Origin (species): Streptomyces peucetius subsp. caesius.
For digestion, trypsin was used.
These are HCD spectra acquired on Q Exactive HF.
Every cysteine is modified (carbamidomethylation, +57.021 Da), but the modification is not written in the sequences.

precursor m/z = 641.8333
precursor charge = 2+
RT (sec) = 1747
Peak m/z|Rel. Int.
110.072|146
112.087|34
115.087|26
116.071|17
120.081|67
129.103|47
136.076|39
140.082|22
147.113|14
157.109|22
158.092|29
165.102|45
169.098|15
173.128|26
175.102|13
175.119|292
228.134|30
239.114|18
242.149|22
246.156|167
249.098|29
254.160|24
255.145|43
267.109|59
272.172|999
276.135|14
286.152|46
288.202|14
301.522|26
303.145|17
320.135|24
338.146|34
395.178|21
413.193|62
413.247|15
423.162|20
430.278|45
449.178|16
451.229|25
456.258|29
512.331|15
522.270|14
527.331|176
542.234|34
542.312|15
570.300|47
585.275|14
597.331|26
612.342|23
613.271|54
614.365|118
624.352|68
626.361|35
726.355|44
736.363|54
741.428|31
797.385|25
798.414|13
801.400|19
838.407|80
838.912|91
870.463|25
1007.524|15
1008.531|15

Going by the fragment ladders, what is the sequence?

The precursor ion (m/z 641.8333, charge 2+) has a neutral mass of 1281.652 Da.

y series (read from the C-terminus; start 19.018, water plus a proton):
y1 175.119: +156.101 = R
y2 272.172: +97.053 = P
y(n) 741.428: +469.256 = a stretch of undetermined residues
y(n) 870.463: +129.035 = E
y(n) 1007.524: +137.061 = H
Between the last y ion and the whole peptide (MH+): 275.14 = possibly F + Q, or K + M(+15.99)

Reading from the N-terminal end, the b series starts at a proton (1.007):
b2 276.135: +275.128 = possibly F + Q, or K + M(+15.99)
b3 413.193: +137.058 = H
b4 542.234: +129.041 = E
b5 613.271: +71.037 = A
b6 726.355: +113.084 = L/I
b7 797.385: +71.030 = A

b 797.385 plus y 272.172 differs from the neutral mass plus two protons by 214.11 = possibly D + V

So far the sequence reads <gap 275.128>HEALA<gap 214.11>PR, with masses in place of the unread parts. Leu and Ile weigh the same, so both are written L.

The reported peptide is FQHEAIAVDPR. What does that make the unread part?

275.128 = FQ (calculated 275.127)
214.11 = VD (calculated 214.095)
The peptide's calculated mass is 1281.647 Da.

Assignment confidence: confident
Interpreted peaks: 110.072 Imm-H; 112.087 Imm-R-17; 120.081 Imm-F; 157.109 y1-18; 158.092 y1-17; 175.119 y1; 239.114 internal-HE-28; 249.098 internal-HE-18; 254.160 y2-18; 255.145 y2-17; 267.109 internal-HE; 272.172 y2; 276.135 b2; 320.135 internal-HEA-18; 338.146 internal-HEA; 395.178 b3-18; 413.193 b3; 451.229 internal-HEAI; 542.234 b4; 585.275 a5; 613.271 b5; 726.355 b6; 741.428 y7; 797.385 b7; 870.463 y8; 1007.524 y9; 1008.531 y9+i